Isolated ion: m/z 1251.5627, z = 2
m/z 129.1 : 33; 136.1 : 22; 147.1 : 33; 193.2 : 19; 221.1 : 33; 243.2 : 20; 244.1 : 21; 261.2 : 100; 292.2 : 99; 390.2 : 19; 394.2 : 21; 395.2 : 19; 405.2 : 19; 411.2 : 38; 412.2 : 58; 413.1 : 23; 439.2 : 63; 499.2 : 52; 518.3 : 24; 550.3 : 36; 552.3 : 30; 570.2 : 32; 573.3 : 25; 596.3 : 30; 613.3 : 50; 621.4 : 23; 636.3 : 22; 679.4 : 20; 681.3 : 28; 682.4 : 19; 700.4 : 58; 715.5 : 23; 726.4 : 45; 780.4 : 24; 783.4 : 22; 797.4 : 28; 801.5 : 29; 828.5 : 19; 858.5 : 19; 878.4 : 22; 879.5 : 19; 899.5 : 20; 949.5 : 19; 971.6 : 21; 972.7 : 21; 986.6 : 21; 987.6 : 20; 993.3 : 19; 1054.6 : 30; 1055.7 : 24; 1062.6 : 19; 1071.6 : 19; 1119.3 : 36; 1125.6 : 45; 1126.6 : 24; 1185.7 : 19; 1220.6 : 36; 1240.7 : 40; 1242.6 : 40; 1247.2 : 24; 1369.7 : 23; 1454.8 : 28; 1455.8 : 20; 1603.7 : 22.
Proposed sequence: GYAFIEFASFEDAKEALNSC(triox)NK - 90%
Chemical formula: C110H160N26O39S
Calculated monoisotopic mass: 2501.1057 Da
Precursor error: +2.1 ppm
Matched intensity: 61%
Source protein: Nucleolin (NCL, P19338)
Position in protein: 524-545
Precursor neutral mass: 2501.111 Da
Interpreted peaks: 129.1 y1-H2O+ | 136.1 immonium Y | 147.1 y1+ | 193.2 a2+ | 221.1 b2+ | 243.2 y2-H2O+ | 244.1 y2-NH3+ | 261.2 y2+ | 292.2 b3+ | 394.2 y3-H2O+ | 411.2 a4+ | 412.2 y3+ | 413.1 y3+ isotope | 439.2 b4+ | 499.2 y4+ | 552.3 b5+ | 596.3 y5-NH3+ | 613.3 y5+ | 681.3 b6+ | 726.4 y6+ | 780.4 y7-NH3+ | 797.4 y7+ | 828.5 b7+ | 899.5 b8+ | 986.6 b9+ | 1054.6 y9+ | 1055.7 y9+ isotope | 1125.6 y10+ | 1126.6 y10+ isotope | 1240.7 y11+ | 1242.6 p-H2O++ | 1369.7 y12+ | 1603.7 y14+

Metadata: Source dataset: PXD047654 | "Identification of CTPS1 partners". Species of origin: Homo sapiens. Recorded for this sample: strain: HEK293T; material: cells; extract: GFP-Trap immunoprecipitate, on-bead tryptic digest. Digestion of the proteins employed trypsin. Data were collected with HCD fragmentation on Orbitrap Fusion. MS2 resolution: low (0.5 m/z tolerance).